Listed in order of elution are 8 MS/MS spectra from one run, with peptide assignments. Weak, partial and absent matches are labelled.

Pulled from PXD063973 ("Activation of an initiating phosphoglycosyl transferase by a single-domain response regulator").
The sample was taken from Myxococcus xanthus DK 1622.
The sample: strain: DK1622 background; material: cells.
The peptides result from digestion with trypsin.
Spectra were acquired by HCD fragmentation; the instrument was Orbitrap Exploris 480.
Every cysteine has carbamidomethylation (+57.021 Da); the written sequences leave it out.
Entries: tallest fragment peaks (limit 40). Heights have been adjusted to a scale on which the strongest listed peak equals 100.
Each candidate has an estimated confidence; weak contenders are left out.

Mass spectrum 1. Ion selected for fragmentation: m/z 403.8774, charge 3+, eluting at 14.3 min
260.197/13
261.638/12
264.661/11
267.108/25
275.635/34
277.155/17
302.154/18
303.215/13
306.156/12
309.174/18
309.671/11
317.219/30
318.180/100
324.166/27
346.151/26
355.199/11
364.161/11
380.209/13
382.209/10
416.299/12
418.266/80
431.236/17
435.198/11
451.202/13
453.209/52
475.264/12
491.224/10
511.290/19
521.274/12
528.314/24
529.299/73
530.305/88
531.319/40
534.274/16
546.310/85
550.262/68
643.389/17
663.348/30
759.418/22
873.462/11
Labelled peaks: 531.319 -> y4; 759.418 -> y6; 534.274 -> y9(2+); 380.209 -> y6(2+); 303.215 -> y2; 451.202 -> b5; 416.299 -> y3; 873.462 -> y7
Likeliest peptide: AAGHNPMDIKR
Match confidence: 90%
Calculated mass: 1208.6084 Da
Order not shown by the fragments: G3-H4, P6-M7, K10-R11

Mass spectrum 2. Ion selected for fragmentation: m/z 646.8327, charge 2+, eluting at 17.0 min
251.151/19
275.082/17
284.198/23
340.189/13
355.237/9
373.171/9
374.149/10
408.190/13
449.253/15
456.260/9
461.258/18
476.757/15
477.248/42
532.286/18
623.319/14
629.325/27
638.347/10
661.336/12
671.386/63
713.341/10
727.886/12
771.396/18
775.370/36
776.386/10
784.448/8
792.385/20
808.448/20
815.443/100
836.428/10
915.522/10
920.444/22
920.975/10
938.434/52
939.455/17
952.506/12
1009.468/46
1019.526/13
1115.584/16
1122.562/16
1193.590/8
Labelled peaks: 938.434 -> y9; 1009.468 -> y10; 775.370 -> y8; 284.198 -> b3; 532.286 -> y6; 1122.562 -> y11; 661.336 -> y7; 355.237 -> b4; 1193.590 -> y12
Likeliest peptide: VALAYNEATGGAR
Match confidence: 99%
Calculated mass: 1291.6521 Da
Order not shown by the fragments: A8-R13

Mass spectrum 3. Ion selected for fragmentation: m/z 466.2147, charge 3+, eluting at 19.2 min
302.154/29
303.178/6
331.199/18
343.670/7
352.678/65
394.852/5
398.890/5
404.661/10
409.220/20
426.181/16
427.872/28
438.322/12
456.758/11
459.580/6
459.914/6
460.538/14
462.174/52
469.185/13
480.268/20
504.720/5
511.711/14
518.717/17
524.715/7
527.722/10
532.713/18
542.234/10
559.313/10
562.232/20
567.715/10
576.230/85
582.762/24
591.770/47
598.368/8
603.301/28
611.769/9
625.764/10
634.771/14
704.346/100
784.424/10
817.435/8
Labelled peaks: 591.770 -> y10(2+); 427.872 -> y11(3+); 582.762 -> y10-18(2+); 460.538 -> prec-17(3+); 542.234 -> y9(2+); 394.852 -> y10(3+)
Likeliest peptide: DVVQEAQDVEVK and a calcium ion in place of two protons (+37.947 Da), position not fixed by the fragments
Match confidence: 40%

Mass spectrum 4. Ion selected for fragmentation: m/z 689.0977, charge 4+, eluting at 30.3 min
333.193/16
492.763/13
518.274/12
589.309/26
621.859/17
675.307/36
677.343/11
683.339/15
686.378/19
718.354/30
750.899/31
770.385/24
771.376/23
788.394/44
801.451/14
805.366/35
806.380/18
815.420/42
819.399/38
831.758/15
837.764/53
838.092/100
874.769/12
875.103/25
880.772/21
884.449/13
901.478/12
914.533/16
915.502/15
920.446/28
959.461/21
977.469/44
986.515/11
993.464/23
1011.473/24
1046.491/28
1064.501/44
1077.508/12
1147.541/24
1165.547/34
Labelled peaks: 838.092 -> y23(3+) 13C; 837.764 -> y23(3+); 815.420 -> y14(2+); 750.899 -> y13(2+); 1011.473 -> b10; 993.464 -> b10-18; 880.772 -> y24(3+); 686.378 -> y12(2+); 621.859 -> y11(2+); 914.533 -> y8; 801.451 -> y7; 986.515 -> y18(2+)
Likeliest peptide: LESVDHTAASIEEEAEKIQANELVK
Match confidence: 90%
Calculated mass: 2752.3767 Da
Order not shown by the fragments: S3-T7, A8-S10, A15-K17, Q19-K25

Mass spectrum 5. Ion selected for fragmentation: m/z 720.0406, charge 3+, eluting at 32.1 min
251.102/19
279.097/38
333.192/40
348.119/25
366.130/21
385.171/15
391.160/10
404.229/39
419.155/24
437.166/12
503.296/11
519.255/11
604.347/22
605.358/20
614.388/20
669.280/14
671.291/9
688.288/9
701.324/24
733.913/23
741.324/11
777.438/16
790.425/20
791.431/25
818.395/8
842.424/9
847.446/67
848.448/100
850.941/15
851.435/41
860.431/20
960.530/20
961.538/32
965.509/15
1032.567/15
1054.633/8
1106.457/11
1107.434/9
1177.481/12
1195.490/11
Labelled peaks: 733.913 -> y13(2+); 614.388 -> y5; 777.438 -> y14(2+); 965.509 -> y17(2+); 1054.633 -> y9
Likeliest peptide: N[+0.9840]LNDFSPESVVNQVPELKK
Match confidence: 65%
Competing matches: NLNDFSPESVVNQVPELKK with an M+1 precursor, probability 10%; NLN[+0.9840]DFSPESVVNQVPELKK, probability 5%

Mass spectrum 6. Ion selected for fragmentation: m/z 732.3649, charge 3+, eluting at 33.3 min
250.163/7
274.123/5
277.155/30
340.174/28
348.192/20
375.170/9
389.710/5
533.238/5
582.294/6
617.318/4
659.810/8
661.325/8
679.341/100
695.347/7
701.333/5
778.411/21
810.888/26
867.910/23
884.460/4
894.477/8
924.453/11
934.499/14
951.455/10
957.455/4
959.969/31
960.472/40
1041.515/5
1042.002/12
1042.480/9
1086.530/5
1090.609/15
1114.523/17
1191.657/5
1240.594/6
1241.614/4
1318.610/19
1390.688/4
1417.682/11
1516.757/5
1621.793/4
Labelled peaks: 679.341 -> y6; 960.472 -> y18(2+) 13C; 959.969 -> y18(2+); 277.155 -> b2; 340.174 -> y6(2+); 810.888 -> y15(2+); 867.910 -> y16(2+); 778.411 -> y7; 348.192 -> b3; 1318.610 -> b12; 1114.523 -> b10; 934.499 -> y9; 1417.682 -> b13; 924.453 -> y17(2+); 951.455 -> b9; 661.325 -> y6-18; 582.294 -> y5; 1086.530 -> a10; 533.238 -> internal PGTNY; 389.710 -> y7(2+); 1516.757 -> b14
Likeliest peptide: LYAINPEAGYFGVVPGTNYK plus a sodium ion in place of a proton (+21.982 Da), site not determined
Match confidence: 90%

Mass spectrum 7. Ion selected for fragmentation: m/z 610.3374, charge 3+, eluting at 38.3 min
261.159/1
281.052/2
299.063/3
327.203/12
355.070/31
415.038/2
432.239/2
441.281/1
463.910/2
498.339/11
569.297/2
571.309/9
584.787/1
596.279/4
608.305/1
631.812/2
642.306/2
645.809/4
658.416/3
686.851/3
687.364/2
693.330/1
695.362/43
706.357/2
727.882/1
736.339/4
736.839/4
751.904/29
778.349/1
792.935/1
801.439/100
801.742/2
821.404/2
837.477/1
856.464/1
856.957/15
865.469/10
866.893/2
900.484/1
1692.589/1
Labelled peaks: 801.439 -> y13(2+); 695.362 -> y11(2+); 751.904 -> y12(2+); 856.957 -> y14-17(2+); 327.203 -> b3; 498.339 -> y4; 865.469 -> y14(2+); 686.851 -> y11-17(2+); 856.464 -> y14-18(2+)
Likeliest peptide: VQVIPQELCELPLLR with a sodium ion in place of a proton (+21.982 Da); the site is not settled
Match confidence: 40%

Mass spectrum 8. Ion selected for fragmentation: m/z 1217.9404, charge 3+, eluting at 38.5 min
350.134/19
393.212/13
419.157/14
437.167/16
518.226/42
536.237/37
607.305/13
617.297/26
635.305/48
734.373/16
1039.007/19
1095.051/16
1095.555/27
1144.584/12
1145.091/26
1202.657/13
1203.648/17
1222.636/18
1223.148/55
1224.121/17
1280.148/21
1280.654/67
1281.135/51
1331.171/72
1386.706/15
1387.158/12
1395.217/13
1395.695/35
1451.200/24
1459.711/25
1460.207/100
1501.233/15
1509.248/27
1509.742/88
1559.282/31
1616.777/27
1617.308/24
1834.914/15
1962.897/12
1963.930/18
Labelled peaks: 1509.742 -> y26(2+) 13C; 1223.148 -> y21(2+); 635.305 -> b6; 518.226 -> b5-18; 536.237 -> b5; 1095.555 -> y18(2+); 1509.248 -> y26(2+); 617.297 -> b6-18; 1145.091 -> y19(2+); 1459.711 -> y25(2+); 1451.200 -> y25-17(2+); 1280.148 -> y22(2+); 1039.007 -> y17(2+); 350.134 -> internal AYD; 1963.930 -> y16; 734.373 -> b7; 437.167 -> internal SAYD; 1202.657 -> y10; 1395.217 -> y24(2+)
Likeliest peptide: VSAYDVVEETNGVVLLECN[+0.9840]EEVTQEKVDELLK
Match confidence: 55%
Competing matches: VSAYDVVEETN[+0.9840]GVVLLECNEEVTQEKVDELLK, probability 15%; VSAYDVVEETNGVVLLECNEEVTQ[+0.9840]EKVDELLK, probability 15%